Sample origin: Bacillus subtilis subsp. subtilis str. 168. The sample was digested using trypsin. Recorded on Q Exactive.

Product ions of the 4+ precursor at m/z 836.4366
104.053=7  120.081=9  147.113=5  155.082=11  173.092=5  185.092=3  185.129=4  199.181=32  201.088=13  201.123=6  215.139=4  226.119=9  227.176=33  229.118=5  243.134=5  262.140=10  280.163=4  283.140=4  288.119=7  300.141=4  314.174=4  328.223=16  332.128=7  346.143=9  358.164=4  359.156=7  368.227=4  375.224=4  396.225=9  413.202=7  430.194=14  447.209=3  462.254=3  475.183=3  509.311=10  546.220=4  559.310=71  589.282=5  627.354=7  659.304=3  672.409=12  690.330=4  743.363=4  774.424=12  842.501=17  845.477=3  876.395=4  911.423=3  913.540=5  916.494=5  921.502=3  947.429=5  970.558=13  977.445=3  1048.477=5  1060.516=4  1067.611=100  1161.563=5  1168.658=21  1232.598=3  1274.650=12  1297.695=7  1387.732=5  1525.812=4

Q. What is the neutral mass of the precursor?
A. Mass (neutral) 3341.717 Da, computed as (m/z − 1.00728) × 4.

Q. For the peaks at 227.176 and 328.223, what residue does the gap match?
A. Difference 101.047, in line with threonine (T) (residue mass 101.048).

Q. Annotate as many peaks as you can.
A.
mz,ion
147.113,y1 +K
262.140,y2 +D
375.224,y3 +I
462.254,y4 +S
559.310,y5 +P
842.501,y8 +GLL
913.540,y9 +A
970.558,y10 +G
1067.611,y11 +P
1168.658,y12 +T
1297.695,y13 +E
1525.812,y15 +DL
227.176,b2 +II
328.223,b3 +T
627.354,b6 +PAM
774.424,b7 +F
916.494,b9 +AA
1274.650,b13
1387.732,b14 +I
199.181,a2
155.082,internal PG
173.092,internal AT
185.092,internal PS
185.129,internal AI
201.088,internal AE
201.123,internal SI
215.139,internal IT
226.119,internal PGA
229.118,internal DL
243.134,internal LE
283.140,internal PGAG
288.119,internal TAD
314.174,internal IAE
332.128,internal AEM
346.143,internal MVD
358.164,internal DLE
359.156,internal ATAD
396.225,internal PGAGL
413.202,internal PSID
447.209,internal PAMF
475.183,internal EMVD
509.311,internal PGAGLL
589.282,internal PAMFAA
104.053,imm M
120.081,imm F

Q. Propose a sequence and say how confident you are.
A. IITPAMFAATADAIAEMVDLETPGAGLLPSIDK
Certainty: 99%